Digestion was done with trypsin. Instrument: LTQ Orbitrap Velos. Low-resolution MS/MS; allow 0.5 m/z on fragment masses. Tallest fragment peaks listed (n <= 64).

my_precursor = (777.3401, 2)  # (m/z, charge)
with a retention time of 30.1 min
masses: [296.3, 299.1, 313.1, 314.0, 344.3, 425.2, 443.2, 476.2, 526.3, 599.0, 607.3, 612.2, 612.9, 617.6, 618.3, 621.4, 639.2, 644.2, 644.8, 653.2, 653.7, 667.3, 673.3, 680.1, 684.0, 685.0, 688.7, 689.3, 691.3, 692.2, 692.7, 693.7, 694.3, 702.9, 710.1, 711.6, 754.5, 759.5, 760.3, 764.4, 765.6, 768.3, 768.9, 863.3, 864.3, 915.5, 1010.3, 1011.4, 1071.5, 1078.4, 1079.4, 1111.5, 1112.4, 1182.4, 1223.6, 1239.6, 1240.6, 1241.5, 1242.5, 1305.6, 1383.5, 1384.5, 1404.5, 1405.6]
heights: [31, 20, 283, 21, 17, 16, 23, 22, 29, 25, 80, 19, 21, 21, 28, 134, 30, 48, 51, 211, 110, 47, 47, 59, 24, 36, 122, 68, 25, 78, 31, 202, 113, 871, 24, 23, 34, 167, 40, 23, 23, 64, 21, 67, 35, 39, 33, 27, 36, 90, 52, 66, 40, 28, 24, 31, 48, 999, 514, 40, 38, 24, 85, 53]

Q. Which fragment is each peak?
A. 1241.5 -> b12; 702.9 -> b13 2+; 1242.5 -> b12 13C; 313.1 -> y2; 621.4 -> b12 2+; 1078.4 -> b11; 1404.5 -> b13; 863.3 -> y6; 1111.5 -> y8; 768.3 -> precursor-H2O 2+; 1405.6 -> b13 13C; 1079.4 -> b11 13C; 673.3 -> b8-H2O; 1112.4 -> y8 13C; 915.5 -> b10; 1383.5 -> y12; 864.3 -> y6 13C; 1010.3 -> y7; 1239.6 -> y10; 639.2 -> y4; 526.3 -> b7-H2O; 1182.4 -> y9; 691.3 -> b8; 1223.6 -> b12-H2O; 1384.5 -> y12 13C; 443.2 -> b6; 476.2 -> y3; 344.3 -> a5; 425.2 -> b6-H2O

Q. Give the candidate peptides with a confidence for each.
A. AVGSGATFSHYYYM [99%]

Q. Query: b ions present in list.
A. b6, b8, b10, b11, b12 and b13.

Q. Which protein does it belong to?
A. Complement C4-A (C4A, P0C0L4), residues 495 to 508 (shared; other genes: 1).

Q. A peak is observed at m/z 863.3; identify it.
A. The peak at m/z 863.3 belongs to y6, i.e. the last 6 residues (SHYYYM), charge 1+.

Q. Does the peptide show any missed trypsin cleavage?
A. There are none.